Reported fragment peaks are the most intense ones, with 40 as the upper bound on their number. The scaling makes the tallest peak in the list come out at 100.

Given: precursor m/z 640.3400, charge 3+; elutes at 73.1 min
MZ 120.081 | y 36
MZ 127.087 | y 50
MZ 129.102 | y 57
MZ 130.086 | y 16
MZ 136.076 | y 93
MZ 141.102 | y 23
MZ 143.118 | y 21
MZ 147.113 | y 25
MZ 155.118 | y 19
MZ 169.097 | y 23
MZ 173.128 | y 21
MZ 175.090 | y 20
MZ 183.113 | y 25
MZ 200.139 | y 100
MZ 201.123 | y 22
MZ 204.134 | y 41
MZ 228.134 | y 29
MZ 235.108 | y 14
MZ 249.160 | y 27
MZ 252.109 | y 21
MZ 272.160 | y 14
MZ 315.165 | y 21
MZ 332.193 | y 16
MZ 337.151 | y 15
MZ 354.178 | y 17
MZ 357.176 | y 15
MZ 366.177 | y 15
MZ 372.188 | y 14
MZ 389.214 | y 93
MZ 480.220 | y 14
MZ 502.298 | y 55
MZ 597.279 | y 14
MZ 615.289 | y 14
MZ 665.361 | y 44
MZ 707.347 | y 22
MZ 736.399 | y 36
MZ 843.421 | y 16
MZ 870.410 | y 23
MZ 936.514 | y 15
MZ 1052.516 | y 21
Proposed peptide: NIEVHNYLSLAYIGQGK [almost certain, 99%]
Mods: none
Calculated monoisotopic mass: 1917.9949 Da
Error: +1.7 ppm
Share of listed intensity explained: 76%
Bond coverage: 12 of 16
Protein match: TPR domain protein (TDE_1102, Q73NQ0)
Precursor neutral mass: 1917.998 Da
Fragment matches: 200.139 (a2) | 389.214 (y4) | 136.076 (Y immonium) | 129.102 (y1-18) | 502.298 (y5) | 665.361 (y6) | 204.134 (y2) | 736.399 (y7) | 228.134 (b2) | 147.113 (y1) | 183.113 (int(LS-18)) | 870.410 (b7) | 201.123 (int(LS)) | 707.347 (b6) | 252.109 (int(HN)) | 173.128 (int(LS-28)) | 1052.516 (b9-18) | 315.165 (y3-17) | 354.178 (b6(2+)) | 332.193 (y3) | 130.086 (y1-17) | 936.514 (y9) | 366.177 (int(EVH)) | 357.176 (b3) | 480.220 (int(EVHN)) | 372.188 (y4-17) | 235.108 (int(AY)) | 272.160 (int(SLA))

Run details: Organism of origin: Treponema denticola ATCC 35405. The sample: strain: ATCC 35405. Cleaved with trypsin. Instrument of acquisition: Q Exactive.